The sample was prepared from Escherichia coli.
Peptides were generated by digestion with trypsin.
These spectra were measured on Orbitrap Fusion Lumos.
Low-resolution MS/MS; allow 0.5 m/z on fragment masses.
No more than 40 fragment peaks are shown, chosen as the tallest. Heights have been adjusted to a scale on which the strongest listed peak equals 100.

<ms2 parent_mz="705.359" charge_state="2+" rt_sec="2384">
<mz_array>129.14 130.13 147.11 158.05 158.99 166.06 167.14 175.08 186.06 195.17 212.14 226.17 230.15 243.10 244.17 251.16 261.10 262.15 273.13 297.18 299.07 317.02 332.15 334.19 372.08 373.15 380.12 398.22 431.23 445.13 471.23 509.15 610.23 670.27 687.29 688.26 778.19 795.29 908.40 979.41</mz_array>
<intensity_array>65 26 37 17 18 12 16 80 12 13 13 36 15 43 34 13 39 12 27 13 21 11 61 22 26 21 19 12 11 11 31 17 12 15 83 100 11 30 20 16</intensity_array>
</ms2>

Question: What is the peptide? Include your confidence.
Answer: NAGHETNALAVANK
Probability: 99%

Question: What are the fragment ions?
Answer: 147.11 [y1], 261.10 [y2], 332.15 [y3], 431.23 [y4], 186.06 [b2], 243.10 [b3], 380.12 [b4], 509.15 [b5], 610.23 [b6], 795.29 [b8], 398.22 [b8^2], 908.40 [b9], 979.41 [b10], 129.14 [y1-H2O], 778.19 [b8-NH3], 158.05 [a2]

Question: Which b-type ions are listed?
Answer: b2, b3, b4, b5, b6, b8, b9 and b10.

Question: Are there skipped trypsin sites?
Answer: Zero missed sites.

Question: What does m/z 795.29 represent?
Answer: The signal at m/z 795.29 corresponds to b8, namely the first 8 residues (NAGHETNA), charge 1+.